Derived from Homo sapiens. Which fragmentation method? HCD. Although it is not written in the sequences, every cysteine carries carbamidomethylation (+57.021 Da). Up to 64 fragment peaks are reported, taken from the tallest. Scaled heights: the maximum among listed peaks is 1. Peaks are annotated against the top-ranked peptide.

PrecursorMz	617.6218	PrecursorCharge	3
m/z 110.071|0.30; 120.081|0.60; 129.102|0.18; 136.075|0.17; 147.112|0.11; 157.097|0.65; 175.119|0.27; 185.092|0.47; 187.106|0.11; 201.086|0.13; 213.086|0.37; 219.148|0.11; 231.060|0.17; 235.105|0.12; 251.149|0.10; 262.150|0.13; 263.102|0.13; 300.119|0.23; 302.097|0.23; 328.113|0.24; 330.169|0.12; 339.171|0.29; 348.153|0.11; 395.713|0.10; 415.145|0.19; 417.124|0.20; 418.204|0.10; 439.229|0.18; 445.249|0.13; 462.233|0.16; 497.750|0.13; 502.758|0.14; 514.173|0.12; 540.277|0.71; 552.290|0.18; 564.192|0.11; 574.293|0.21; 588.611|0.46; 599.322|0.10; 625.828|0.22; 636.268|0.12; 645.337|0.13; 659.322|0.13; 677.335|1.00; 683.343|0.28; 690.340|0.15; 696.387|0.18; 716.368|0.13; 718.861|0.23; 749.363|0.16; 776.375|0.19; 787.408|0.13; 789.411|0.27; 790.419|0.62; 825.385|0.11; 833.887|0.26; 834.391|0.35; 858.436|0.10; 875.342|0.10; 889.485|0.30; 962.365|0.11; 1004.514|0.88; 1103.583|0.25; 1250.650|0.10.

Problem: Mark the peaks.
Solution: imm(H) = 110.07 | imm(F) = 120.08 | imm(Y) = 136.08 | a(2) = 157.10 | y(1) = 175.12 | b(2) = 185.09 | int. PD = 213.09 | int. DD = 231.06 | int. LH = 251.15 | int. DF = 263.10 | b(3) = 300.12 | int. DDA = 302.10 | int. PDD = 328.11 | y(5)-H2O++ = 330.17 | y(5)++ = 339.17 | y(6)++ = 395.71 | b(4) = 415.15 | int. DDAD = 417.12 | y(3) = 439.23 | y(7)++ = 445.25 | y(8)++ = 502.76 | int. PDDAD = 514.17 | y(4) = 540.28 | y(9)++ = 552.29 | y(15)+++ = 588.61 | y(10)++ = 625.83 | y(5)-H2O = 659.32 | y(5) = 677.34 | y(11)++ = 683.34 | y(12)++ = 718.86 | y(13)++ = 776.38 | y(6) = 790.42 | y(14)++ = 833.89 | y(14)++ 13C = 834.39 | y(7) = 889.49 | b(9) = 962.37 | y(8) = 1004.51 | y(9) = 1103.58 | y(10) = 1250.65

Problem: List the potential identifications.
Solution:
* SPDDADFVDVLHTYTR (prob. 99%)